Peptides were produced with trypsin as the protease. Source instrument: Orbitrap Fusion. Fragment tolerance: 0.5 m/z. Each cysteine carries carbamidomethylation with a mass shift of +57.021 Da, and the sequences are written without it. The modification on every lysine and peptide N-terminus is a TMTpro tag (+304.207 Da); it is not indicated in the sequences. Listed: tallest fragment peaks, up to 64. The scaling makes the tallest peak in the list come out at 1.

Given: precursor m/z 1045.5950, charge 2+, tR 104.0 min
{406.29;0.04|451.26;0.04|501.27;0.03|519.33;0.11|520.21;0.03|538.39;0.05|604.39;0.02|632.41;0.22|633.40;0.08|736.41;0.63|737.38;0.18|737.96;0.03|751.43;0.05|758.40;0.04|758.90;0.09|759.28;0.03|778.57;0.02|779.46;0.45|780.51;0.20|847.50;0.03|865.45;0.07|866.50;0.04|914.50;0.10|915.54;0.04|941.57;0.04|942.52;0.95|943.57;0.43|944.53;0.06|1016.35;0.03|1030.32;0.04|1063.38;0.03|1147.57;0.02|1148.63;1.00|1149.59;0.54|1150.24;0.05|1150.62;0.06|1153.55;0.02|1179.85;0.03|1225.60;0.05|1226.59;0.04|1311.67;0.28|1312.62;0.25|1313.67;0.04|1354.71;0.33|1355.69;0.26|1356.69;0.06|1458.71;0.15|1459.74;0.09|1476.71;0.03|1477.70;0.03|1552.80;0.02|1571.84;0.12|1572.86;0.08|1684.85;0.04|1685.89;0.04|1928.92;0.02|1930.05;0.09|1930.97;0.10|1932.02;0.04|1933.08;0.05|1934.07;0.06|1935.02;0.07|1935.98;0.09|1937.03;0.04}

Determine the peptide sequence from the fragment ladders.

The precursor at m/z 1045.5950, charge 2+, has a neutral mass of 2089.175 Da.

In the y series, reading runs from the C-terminus and begins at water plus a proton (19.018):
y1 451.26: +432.24 = K(+304.21)
y2 538.39: +87.13 = S
y4 736.41: +198.02 = a gap, perhaps P + T, or V + V
y5 865.45: +129.04 = E
y7 1148.63: +283.18 = a gap, perhaps P + W
y8 1311.67: +163.04 = Y
y9 1458.71: +147.04 = F
y10 1571.84: +113.13 = L/I
y11 1684.85: +113.01 = L/I
The gap from the last y ion to the whole peptide (MH+) is 405.33, which corresponds to T with the terminal +304.21

Start at 1.007 (a proton) and follow the b series from the N-terminus:
b1 406.29: +405.28 = T with the terminal +304.21
b2 519.33: +113.04 = L/I
b3 632.41: +113.08 = L/I
b4 779.46: +147.05 = F
b5 942.52: +163.06 = Y
b7 1225.60: +283.08 = a gap, perhaps P + W
b8 1354.71: +129.11 = E
b10 1552.80: +198.09 = a gap, perhaps P + T, or V + V
Last b -> MH+ - H2O (whole peptide): 519.37 = a gap, perhaps K(+304.21) + S

These singly charged ions give only part of the sequence: TLLFY[283.08]E[198.09]SK. I and L are not distinguished.

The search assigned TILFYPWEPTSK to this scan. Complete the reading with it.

283.08: PW, 283.132 by calculation
198.09: PT, 198.100 by calculation
Its calculated mass is 2089.175 Da, and the precursor gives 2089.175.

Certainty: confident
Labelled peaks: 451.26 y1 | 538.39 y2 | 736.41 y4 | 865.45 y5 | 1148.63 y7 | 1311.67 y8 | 1458.71 y9 | 1571.84 y10 | 1684.85 y11 | 406.29 b1 | 519.33 b2 | 632.41 b3 | 779.46 b4 | 942.52 b5 | 1225.60 b7 | 1354.71 b8 | 1552.80 b10 | 847.50 y5-H2O | 501.27 b2-H2O | 604.39 a3 | 751.43 a4 | 914.50 a5 | 520.21 b2 iso1 | 633.40 b3 iso1 | 737.38 y4 iso1 | 780.51 b4 iso1 | 866.50 y5 iso1 | 943.57 b5 iso1 | 1149.59 y7 iso1 | 1226.59 b7 iso1 | 1312.62 y8 iso1 | 1355.69 b8 iso1 | 1459.74 y9 iso1 | 1572.86 y10 iso1 | 1685.89 y11 iso1